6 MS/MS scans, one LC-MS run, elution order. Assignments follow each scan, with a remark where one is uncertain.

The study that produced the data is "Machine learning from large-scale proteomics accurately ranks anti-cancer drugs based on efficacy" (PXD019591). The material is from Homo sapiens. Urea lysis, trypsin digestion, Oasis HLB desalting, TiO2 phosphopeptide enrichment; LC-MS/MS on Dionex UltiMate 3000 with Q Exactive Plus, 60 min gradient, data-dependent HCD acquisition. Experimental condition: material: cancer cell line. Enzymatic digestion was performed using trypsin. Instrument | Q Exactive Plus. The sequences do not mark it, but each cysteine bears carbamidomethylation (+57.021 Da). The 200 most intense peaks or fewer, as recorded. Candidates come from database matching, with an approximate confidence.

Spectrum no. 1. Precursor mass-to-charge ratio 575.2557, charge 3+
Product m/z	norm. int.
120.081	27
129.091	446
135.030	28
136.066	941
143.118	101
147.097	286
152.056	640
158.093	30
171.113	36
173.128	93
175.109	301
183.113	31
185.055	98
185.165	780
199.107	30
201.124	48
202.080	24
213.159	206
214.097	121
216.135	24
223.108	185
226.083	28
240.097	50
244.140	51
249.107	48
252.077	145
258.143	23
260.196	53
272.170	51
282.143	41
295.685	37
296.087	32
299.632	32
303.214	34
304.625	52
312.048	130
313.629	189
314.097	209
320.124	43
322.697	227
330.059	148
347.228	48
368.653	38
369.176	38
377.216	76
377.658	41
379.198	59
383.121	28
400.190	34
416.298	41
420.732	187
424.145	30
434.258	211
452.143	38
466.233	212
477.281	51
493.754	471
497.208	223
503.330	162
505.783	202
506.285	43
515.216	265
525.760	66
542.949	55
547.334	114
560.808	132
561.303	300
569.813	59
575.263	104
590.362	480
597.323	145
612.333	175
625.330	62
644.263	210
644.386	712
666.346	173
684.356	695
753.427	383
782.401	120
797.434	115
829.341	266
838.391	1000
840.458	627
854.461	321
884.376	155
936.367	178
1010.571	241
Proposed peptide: no reliable match

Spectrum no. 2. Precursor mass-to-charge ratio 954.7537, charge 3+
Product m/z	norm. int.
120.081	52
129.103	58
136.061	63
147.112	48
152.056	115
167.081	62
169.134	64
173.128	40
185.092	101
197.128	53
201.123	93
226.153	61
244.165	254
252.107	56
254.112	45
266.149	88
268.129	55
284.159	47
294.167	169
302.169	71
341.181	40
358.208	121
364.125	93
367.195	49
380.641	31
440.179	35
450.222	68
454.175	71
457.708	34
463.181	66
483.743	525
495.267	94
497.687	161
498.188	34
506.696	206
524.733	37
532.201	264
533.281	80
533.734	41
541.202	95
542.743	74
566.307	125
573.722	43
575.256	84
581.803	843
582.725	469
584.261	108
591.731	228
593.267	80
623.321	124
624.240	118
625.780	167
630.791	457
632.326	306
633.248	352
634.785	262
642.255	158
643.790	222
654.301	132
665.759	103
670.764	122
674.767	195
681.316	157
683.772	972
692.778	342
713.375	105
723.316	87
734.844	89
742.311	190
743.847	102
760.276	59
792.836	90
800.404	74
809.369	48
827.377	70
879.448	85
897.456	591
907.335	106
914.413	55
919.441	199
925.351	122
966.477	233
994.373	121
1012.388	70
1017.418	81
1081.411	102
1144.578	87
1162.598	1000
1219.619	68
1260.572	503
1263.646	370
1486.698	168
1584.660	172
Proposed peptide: RHS[+79.9663]SETFSSTTTVTPVS[+79.9663]PSFAHNPK - about even; or RHSS[+79.9663]ETFSSTTTVTPVS[+79.9663]PSFAHNPK - about even
Positional isomers that this scan does not fully resolve.
Ions assigned for the leading candidate:
Imm-F	120.081
y1-H2O	129.103
y1	147.112
internal PS-H2O	167.081
internal PV-CO	169.134
internal TV-CO	173.128
internal PS	185.092
internal PV	197.128
internal TV	201.123
y2-H2O	226.153
y2	244.165
internal HN	252.107
internal TTV-H2O	284.159
b2	294.167
internal TTV	302.169
y3-NH3	341.181
y3	358.208
internal PVS[+79.9663]	364.125
b6-H2O 2+	380.641
b4-H3PO4	450.222
b7-H2O 2+	454.175
b8-H3PO4 2+	457.708
b7 2+	463.181
y9-H3PO4 2+	483.743
y4	495.267
b8-H2O 2+	497.687
b8-H2O 2+ isotope	498.188
b8 2+	506.696
y10-H3PO4 2+	533.281
b9-H2O 2+	541.202
y5	566.307
y11-H3PO4 2+	581.803
b10-H2O 2+	591.731
y11 2+	630.791
y12-H3PO4 2+	632.326
b11-H2O 2+	642.255
internal PSFAHN	654.301
y12 2+	681.316
b12-H2O 2+	692.778
y6	713.375
b13-H2O 2+	742.311
b6-H2O	760.276
b14-H2O 2+	792.836
y7	800.404
b7-H3PO4	827.377
y8-H2O	879.448
y8	897.456
b7-H2O	907.335
b8-H3PO4	914.413
b7	925.351
y9-H3PO4	966.477
b8-H2O	994.373
b8	1012.388
b9-H2O	1081.411
y11-H3PO4	1162.598
y11	1260.572
y12-H3PO4	1263.646
b14-H2O	1584.660

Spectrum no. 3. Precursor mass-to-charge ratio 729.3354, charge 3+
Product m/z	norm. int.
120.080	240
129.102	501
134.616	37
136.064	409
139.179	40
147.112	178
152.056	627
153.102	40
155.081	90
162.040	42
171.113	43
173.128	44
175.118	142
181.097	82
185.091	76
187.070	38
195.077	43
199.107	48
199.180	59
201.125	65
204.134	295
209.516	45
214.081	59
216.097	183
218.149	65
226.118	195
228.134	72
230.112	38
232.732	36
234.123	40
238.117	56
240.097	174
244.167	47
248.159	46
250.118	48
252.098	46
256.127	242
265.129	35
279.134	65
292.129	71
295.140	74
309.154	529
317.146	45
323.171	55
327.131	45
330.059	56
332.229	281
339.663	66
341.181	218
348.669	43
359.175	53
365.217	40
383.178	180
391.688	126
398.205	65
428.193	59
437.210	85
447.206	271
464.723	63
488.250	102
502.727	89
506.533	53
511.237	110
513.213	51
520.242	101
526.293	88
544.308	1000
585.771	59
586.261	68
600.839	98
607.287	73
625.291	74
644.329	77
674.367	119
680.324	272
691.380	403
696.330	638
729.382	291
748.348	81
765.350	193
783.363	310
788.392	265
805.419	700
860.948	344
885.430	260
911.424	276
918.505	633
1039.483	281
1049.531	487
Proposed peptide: T[+79.9663]PQQTSASQQMLNFPDKGK - more likely than not; or TPQQTS[+79.9663]ASQQMLNFPDKGK - less likely; or TPQQTSAS[+79.9663]QQMLNFPDKGK - less likely
Positional isomers that this scan does not fully resolve.
Ions assigned for the leading candidate:
Imm-F	120.080
y1-H2O	129.102
y1	147.112
b2-H3PO4	181.097
y2	204.134
internal SQ	216.097
internal PQ	226.118
internal LN	228.134
internal QT	230.112
b3-H3PO4	309.154
internal QTS	317.146
y3	332.229
internal PDK	341.181
internal MLN	359.175
internal PDKG	398.205
b4-H3PO4	437.210
internal FPDK	488.250
y5-H2O	526.293
y5	544.308
b6-H3PO4	625.291
y11-H2O 2+	644.329
y6	691.380
b7-H3PO4	696.330
b8-H3PO4	783.363
y7-NH3	788.392
y7	805.419
b9-H3PO4	911.424
y8	918.505
b10-H3PO4	1039.483
y9	1049.531

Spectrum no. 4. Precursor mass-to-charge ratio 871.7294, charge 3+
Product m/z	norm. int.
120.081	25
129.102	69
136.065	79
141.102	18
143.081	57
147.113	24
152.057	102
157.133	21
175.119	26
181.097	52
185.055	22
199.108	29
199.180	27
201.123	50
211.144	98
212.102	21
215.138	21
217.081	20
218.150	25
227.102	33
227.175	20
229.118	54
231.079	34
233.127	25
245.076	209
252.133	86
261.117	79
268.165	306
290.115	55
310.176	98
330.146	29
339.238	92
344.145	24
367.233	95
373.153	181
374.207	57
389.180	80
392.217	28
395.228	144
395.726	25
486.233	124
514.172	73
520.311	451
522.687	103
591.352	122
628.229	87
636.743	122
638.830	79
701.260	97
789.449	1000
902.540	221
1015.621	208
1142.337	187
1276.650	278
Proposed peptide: MENQS[+79.9663]ENNDIDEVIIPTAPLYK - highly likely
Ions assigned:
y1-H2O	129.102
y1	147.113
internal PT-H2O	181.097
internal PT	199.108
internal II-CO	199.180
internal DI-CO	201.123
internal IP	211.144
internal DE-CO	217.081
internal II	227.175
internal DI	229.118
internal DE	245.076
y2	310.176
internal DID	344.145
internal PLY	374.207
y7 2+	395.228
y7 2+ isotope	395.726
y4	520.311
y5	591.352
b6-H3PO4	701.260
y7	789.449
y8	902.540
y9	1015.621
b9	1142.337

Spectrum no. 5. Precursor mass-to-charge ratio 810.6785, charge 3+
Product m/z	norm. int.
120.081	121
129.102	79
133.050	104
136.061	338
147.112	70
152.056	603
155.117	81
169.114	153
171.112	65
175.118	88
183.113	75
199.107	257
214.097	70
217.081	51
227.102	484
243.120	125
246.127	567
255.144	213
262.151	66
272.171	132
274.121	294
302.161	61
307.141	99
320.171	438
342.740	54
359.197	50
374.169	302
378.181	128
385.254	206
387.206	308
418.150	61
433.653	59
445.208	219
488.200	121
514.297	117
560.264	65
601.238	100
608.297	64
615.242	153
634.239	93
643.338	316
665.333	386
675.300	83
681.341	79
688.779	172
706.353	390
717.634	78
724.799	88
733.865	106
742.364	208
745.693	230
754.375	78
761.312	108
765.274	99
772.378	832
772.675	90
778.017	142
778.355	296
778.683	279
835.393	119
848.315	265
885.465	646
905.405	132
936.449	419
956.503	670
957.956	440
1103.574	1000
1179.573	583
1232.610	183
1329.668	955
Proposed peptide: S[+79.9663]IHS[+79.9663]FMTHPEFAIEEELPR - highly likely
Ions assigned:
Imm-F	120.081
y1	175.118
b2-H3PO4	183.113
internal PE-CO	199.107
internal PE	227.102
y2-NH3	255.144
y2	272.171
b3-H3PO4	320.171
internal PEF	374.169
y6-NH3 2+	378.181
y3	385.254
b3	418.150
internal PEFA	445.208
y4	514.297
y10-NH3 2+	608.297
b10-H3PO4 2+	615.242
b5-H3PO4	634.239
y5	643.338
y11 2+	665.333
b11-H3PO4 2+	688.779
y12 2+	733.865
y6-H2O	754.375
b6-H3PO4	765.274
y6	772.378
p-H3PO4 3+	778.017
p-H3PO4 3+ isotope	778.355
p-H3PO4 3+ 2nd isotope	778.683
y7	885.465
y8	956.503
y16-H3PO4 2+	957.956
y9	1103.574
y10	1232.610
y11	1329.668

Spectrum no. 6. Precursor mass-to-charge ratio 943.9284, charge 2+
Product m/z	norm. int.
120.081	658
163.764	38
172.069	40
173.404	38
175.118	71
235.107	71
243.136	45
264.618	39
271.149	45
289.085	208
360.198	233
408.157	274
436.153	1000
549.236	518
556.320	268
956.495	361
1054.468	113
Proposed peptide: [+42.0106]-MDFLLGNPFSS[+79.9663]PVGQR - more likely than not; or [+42.0106]-MDFLLGNPFS[+79.9663]SPVGQR - less likely
Positional isomers that this scan does not fully resolve.
Ions assigned for the leading candidate:
Imm-F	120.081
internal GN	172.069
y1	175.118
internal FS	235.107
b2	289.085
y3	360.198
a3	408.157
b3	436.153
b4	549.236
y5	556.320
y9-H3PO4	956.495
y9	1054.468